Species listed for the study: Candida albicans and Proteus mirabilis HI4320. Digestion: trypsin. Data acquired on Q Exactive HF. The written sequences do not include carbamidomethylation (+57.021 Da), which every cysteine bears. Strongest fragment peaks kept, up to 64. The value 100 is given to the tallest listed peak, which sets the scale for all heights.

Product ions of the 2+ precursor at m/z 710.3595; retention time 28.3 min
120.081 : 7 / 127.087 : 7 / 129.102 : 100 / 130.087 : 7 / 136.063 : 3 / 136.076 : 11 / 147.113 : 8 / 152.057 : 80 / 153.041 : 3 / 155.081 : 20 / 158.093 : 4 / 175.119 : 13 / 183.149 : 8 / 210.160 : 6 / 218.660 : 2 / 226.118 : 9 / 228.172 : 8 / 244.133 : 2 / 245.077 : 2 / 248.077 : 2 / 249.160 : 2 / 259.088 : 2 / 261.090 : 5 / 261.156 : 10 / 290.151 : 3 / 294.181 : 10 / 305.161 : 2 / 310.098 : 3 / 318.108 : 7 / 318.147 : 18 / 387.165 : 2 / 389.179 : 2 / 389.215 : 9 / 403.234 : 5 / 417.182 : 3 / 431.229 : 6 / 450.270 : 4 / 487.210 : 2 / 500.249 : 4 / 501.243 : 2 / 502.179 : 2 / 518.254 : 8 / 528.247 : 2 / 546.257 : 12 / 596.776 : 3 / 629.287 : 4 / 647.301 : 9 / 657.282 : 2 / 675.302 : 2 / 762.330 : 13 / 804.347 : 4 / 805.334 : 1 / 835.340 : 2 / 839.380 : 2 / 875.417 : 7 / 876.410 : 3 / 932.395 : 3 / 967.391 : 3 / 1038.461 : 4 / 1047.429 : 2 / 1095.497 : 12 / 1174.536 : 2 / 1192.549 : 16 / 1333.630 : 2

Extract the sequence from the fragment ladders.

The precursor ion (m/z 710.3595, charge 2+) has a neutral mass of 1418.704 Da.

Series: y; read from: C-terminus; start: water plus a proton (19.018):
y1 147.113: +128.095 = K
y2 261.156: +114.043 = N
y? 389.215: +128.059 = perhaps Q, or A + G (order unknown)
y? 518.254: +129.039 = E
y? 647.301: +129.047 = E
y? 762.330: +115.029 = D
y? 875.417: +113.087 = L/I
y? 1038.461: +163.044 = Y
y? 1095.497: +57.036 = G
y? 1192.549: +97.052 = P
Last y -> MH+ (whole peptide): 227.16 = perhaps K + V (order unknown)

What the steps support is <227.16>PGYLDEE<128.059>NK; they leave the rest open. L = Leu or Ile.

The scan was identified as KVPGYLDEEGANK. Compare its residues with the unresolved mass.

- KV: calculated 227.163, observed 227.16
- GA: calculated 128.059, observed 128.059
Peptide mass: 1418.704 Da (calculated).

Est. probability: 99%
Assigned peaks:
ion	m/z
y1-H2O	129.102
y1-NH3	130.087
immonium Y	136.076
y1	147.113
b2-H2O	210.160
b2	228.172
y2-NH3	244.133
y2	261.156
int. PGY	318.147
y4	389.215
int. PGYL	431.229
y5-H2O	500.249
y5	518.254
int. PGYLD	546.257
y11++	596.776
y6-H2O	629.287
y6	647.301
int. PGYLDE	675.302
y7	762.330
y8	875.417
y9	1038.461
y10	1095.497
y11-H2O	1174.536
y11	1192.549